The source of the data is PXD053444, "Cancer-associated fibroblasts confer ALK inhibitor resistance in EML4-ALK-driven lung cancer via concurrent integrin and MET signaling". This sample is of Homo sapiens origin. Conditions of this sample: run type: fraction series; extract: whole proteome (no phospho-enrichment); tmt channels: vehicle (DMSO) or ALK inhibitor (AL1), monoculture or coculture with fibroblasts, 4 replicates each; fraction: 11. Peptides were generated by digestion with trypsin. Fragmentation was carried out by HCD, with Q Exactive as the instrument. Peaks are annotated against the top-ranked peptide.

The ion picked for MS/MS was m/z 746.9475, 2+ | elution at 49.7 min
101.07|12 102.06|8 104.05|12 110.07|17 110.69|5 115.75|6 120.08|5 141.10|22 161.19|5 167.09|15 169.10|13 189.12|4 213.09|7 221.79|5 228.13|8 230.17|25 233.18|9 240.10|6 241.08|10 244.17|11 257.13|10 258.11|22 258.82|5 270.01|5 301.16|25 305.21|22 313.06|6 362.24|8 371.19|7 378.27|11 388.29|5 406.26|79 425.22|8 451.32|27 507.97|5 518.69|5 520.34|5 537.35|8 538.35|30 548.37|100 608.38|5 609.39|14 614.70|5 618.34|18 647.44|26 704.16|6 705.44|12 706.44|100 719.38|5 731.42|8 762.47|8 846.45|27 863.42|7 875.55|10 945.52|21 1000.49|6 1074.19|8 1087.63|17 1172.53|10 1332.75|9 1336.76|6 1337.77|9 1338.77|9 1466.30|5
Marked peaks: 451.32 is y1+ +K(+304.21); 548.37 is y2+ +P; 647.44 is y3+ +V; 762.47 is y4+ +D; 875.55 is y5+ +I; 1087.63 is y7+ +PD; 406.26 is b1+ +(+304.21)-T; 618.34 is b3+ +PD; 731.42 is b4+ +I; 846.45 is b5+ +D; 945.52 is b6+ +V; 378.27 is a1+; 305.21 is tag ion
Shortlist:
* (+304.21)-TPDIDVPK(+304.21) (confident, 99%)
PTMs: a TMTpro tag on the N-terminus and a TMTpro tag on K8 | Error: +0.7 ppm | Intensity explained: 39% | Bond coverage: 6 of 7 | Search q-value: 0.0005 | Taxon: Homo sapiens | Measured neutral mass: 1491.880 Da